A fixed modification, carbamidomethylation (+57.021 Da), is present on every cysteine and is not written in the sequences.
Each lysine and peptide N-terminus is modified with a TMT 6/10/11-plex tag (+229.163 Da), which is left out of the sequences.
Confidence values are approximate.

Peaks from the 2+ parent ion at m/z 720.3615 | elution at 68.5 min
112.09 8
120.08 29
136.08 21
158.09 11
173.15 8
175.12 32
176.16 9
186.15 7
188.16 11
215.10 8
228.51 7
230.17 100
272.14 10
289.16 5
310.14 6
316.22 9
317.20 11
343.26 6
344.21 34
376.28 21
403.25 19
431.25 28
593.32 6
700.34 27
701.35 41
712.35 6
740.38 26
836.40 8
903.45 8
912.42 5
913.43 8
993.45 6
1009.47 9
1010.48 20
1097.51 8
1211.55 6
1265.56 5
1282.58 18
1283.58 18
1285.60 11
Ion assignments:
ion	m/z
y1	175.12
y2	289.16
y5	700.34
y7	912.42
y8	1009.47
b1	344.21
b2	431.25
b5	740.38
b6	903.45
y1-NH3	158.09
y2-NH3	272.14
a1	316.22
a2	403.25
int. PPD	310.14
Imm-R-NH3	112.09
Imm-F	120.08
Imm-Y	136.08
intact tag	230.17
Possible identities:
* NSPPDYFTNR - 0.99
Formula: C61[13C]4H95N16[15N]O20
Calculated mass: 1438.7044 Da
Precursor error: +2.8 ppm
Bonds covered: 7 of 9
Protein match: Ubiquinone biosynthesis monooxygenase COQ6, mitochondrial (COQ6, P53318)
Cleavage: one end was not made by the enzyme
Order not fixed by the main ion series: P4-D5, F7-T8

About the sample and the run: The sample originates from Saccharomyces cerevisiae. Sample details: strain: BY4743 (diploid); material: isolated nuclei. Digestion: trypsin. Analysis was carried out on Q Exactive.